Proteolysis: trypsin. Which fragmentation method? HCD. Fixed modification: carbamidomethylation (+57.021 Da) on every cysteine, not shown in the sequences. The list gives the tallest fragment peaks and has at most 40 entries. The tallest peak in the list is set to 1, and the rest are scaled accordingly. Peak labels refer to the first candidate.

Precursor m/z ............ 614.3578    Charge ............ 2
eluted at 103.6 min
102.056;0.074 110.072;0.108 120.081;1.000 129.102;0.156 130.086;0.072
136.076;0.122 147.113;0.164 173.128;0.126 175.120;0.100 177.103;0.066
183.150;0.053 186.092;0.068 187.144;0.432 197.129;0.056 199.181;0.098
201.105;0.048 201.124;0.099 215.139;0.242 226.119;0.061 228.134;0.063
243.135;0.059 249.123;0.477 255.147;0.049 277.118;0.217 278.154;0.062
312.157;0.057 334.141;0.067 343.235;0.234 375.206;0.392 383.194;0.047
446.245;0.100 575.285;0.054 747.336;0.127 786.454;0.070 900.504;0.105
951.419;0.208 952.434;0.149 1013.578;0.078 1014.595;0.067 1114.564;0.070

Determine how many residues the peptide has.
Length: 11 residues.

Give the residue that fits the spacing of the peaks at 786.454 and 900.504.
They sit 114.050 apart, and that matches asparagine (N) (residue mass 114.043).

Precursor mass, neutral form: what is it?
1226.701 Da; that is (m/z − 1.00728) times 2.

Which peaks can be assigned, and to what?
147.11,y(1)
343.24,y(3)
786.45,y(7)
900.50,y(8)
1013.58,y(9)
215.14,b(2)
129.10,y(1)-18
130.09,y(1)-17
197.13,b(2)-18
187.14,a(2)

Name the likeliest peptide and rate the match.
#1 TLLNSGWLPVK (confidence 99%)

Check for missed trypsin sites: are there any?
Count: 0.

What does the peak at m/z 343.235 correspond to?
The peak at m/z 343.235 is y(3): the last 3 residues (PVK), charge 1+.

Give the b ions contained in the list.
b2.